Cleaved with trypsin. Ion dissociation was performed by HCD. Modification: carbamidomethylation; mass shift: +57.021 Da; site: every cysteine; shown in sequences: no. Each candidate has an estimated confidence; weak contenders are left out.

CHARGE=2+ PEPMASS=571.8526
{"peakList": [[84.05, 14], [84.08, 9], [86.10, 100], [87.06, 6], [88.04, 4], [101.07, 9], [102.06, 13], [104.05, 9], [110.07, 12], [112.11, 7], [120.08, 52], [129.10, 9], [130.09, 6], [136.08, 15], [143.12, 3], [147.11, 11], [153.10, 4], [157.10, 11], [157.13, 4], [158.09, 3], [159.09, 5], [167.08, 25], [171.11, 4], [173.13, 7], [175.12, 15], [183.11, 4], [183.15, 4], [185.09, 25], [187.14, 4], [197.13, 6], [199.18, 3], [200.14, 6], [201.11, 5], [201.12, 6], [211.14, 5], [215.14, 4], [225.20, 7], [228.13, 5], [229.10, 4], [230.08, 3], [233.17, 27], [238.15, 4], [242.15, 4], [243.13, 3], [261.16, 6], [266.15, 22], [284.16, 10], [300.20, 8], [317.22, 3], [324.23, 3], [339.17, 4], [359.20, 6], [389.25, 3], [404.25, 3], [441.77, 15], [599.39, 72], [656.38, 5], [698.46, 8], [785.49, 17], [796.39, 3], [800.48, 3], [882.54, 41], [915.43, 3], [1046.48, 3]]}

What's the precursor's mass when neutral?
Neutral mass: 1141.691 Da; formula: (m/z − 1.00728) × 2.

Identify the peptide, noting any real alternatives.
LFPSVPIITR
Assignment confidence: 0.99
Other contenders: none close

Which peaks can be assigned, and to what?
175.12 [y1], 389.25 [y3], 599.39 [y5], 300.20 [y5^2], 698.46 [y6], 785.49 [y7], 882.54 [y8], 441.77 [y8^2], 261.16 [b2], 158.09 [y1-17], 233.17 [a2], 157.10 [int PS-28], 167.08 [int PS-18], 183.15 [int PI-28], 185.09 [int PS], 187.14 [int IT-28], 197.13 [int VP], 211.14 [int PI], 215.14 [int IT], 266.15 [int PSV-18], 284.16 [int PSV], 324.23 [int PII], 86.10 [imm L/I], 120.08 [imm F]

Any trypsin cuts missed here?
No, none.